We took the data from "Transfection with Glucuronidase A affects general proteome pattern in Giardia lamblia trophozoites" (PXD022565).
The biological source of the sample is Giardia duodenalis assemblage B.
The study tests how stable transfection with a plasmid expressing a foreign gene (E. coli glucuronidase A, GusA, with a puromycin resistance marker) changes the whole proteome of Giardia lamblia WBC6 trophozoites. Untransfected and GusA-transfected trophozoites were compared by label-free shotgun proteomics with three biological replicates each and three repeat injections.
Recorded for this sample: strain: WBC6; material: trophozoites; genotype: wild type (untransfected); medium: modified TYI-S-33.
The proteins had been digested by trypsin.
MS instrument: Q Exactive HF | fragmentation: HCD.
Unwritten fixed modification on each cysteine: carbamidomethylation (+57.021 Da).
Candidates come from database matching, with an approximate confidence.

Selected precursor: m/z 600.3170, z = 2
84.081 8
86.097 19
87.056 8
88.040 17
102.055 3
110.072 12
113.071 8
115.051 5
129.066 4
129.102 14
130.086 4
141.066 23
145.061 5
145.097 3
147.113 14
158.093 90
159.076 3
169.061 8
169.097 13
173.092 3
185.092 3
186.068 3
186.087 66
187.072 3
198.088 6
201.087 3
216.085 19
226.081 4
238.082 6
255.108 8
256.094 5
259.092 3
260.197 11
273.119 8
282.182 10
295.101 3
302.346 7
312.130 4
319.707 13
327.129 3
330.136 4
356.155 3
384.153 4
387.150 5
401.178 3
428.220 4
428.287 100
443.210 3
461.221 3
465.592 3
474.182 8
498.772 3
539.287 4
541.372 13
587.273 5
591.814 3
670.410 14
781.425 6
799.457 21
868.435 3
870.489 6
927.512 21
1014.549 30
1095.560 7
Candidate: NASGAEEIPAIK, probability 0.99
PTMs: none | Calculated mass: 1198.6194 Da | Mass error: +0.1 ppm | Share of listed intensity explained: 77% | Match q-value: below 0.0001 | Organism: Giardia duodenalis | Observed mass: 1198.619 Da | Order not shown by the fragments: N1-A2, P9-A10
Matched peaks: 84.081 is imm. K-NH3 | 86.097 is imm. L/I | 87.056 is a1 | 102.055 is imm. E | 129.066 is int. GA | 129.102 is y1-H2O | 130.086 is y1-NH3 | 141.066 is int. AS-H2O | 145.061 is int. SG | 147.113 is y1 | 158.093 is a2 | 159.076 is int. AS | 169.061 is b2-NH3 | 169.097 is int. PA | 173.092 is int. AE-CO | 186.087 is b2 | 201.087 is int. AE | 255.108 is b3-H2O | 256.094 is b3-NH3 | 259.092 is int. EE | 260.197 is y2 | 273.119 is b3 | 282.182 is int. IPA | 312.130 is b4-H2O | 330.136 is b4 | 384.153 is b5-NH3 | 387.150 is int. GAEE | 401.178 is b5 | 428.287 is y4 | 498.772 is y10-H2O(2+) | 541.372 is y5 | 670.410 is y6 | 799.457 is y7 | 870.489 is y8 | 927.512 is y9 | 1014.549 is y10